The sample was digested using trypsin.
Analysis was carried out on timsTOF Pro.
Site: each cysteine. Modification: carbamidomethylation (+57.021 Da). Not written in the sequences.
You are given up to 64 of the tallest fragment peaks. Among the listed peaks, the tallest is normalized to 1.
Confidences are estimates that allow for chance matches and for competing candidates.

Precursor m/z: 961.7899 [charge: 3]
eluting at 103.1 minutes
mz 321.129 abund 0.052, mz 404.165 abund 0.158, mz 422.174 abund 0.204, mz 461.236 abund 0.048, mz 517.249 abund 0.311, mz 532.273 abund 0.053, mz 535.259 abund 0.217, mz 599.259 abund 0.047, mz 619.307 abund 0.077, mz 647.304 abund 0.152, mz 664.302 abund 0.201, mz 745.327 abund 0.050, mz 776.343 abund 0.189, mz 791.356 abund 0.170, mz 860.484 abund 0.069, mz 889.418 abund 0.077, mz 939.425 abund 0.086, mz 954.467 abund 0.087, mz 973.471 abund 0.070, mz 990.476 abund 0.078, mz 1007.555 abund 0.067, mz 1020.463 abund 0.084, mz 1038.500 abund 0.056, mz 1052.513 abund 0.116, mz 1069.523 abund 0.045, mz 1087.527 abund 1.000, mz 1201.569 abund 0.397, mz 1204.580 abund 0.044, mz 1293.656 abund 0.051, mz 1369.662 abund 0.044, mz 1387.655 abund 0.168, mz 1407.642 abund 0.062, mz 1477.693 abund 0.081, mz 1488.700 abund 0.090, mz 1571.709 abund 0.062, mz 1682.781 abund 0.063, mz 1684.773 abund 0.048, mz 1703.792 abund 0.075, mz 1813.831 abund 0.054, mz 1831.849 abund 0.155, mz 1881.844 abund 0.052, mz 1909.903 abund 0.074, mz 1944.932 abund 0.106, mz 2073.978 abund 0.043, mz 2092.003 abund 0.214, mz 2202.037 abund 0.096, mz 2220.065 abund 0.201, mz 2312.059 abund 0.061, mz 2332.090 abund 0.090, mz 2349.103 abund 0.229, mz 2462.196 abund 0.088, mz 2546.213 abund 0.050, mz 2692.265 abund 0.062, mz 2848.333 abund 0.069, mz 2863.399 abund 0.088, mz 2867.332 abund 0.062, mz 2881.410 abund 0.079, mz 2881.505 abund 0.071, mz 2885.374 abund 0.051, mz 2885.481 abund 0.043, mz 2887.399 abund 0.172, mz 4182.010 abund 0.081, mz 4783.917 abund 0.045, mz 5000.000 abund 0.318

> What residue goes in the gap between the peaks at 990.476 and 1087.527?
Gap 97.051: proline (P), residue mass 97.053.

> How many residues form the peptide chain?
It contains 25 residues.

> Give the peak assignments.
321.13 b2; 404.17 b3-H2O; 422.17 b3; 461.24 y5; 517.25 b4-H2O; 532.27 y6; 535.26 b4; 647.30 y7; 664.30 b5; 776.34 y8; 939.43 b7; 990.48 y10; 1052.51 b8; 1069.52 y11-H2O; 1087.53 y11; 1201.57 y12; 1387.66 y13; 1488.70 y14; 1682.78 b13; 1703.79 y16; 1813.83 y17-H2O; 1831.85 y17; 1944.93 y18; 2073.98 y19-H2O; 2092.00 y19; 2202.04 y20-H2O; 2220.07 y20; 2332.09 y21-NH3; 2349.10 y21; 2462.20 y22; 2546.21 y23-NH3

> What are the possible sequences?
1) [+42.0106]-MFTLEQFLQNTTWNPTLEDAGEAGK (99%)

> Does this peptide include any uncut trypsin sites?
The peptide contains none.

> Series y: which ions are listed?
y5, y6, y7, y8, y10, y11, y12, y13, y14, y16, y17, y18, y19, y20, y21 and y22.